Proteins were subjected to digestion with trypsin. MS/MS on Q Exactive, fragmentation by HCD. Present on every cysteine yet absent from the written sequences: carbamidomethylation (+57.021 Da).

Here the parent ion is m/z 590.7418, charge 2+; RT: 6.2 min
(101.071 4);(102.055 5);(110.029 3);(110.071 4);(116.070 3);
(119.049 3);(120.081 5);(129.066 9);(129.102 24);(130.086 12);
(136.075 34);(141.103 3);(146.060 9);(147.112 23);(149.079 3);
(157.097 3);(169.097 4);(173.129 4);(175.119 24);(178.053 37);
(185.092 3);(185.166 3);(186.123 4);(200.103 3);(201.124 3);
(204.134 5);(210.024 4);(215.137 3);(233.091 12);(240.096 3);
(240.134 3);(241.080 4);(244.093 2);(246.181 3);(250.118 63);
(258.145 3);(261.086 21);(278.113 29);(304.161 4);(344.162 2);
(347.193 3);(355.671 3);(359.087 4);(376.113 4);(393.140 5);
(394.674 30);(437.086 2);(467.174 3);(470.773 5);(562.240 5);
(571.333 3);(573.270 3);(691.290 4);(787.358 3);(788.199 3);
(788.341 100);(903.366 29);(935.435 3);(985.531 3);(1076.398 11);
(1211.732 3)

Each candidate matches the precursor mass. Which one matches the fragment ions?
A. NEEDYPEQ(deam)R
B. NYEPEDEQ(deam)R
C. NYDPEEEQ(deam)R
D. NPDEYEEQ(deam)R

Answer: C (NYDPEEEQ(deam)R).

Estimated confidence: 99%
Ion assignments:
  788.34 y6
  250.12 a2
  136.08 Imm-Y
  394.67 y6(2+)
  278.11 b2
  903.37 y7
  175.12 y1
  261.09 b2-NH3
  393.14 b3
  562.24 y4
  102.06 Imm-E
  376.11 b3-NH3
  691.29 y5
  304.16 y2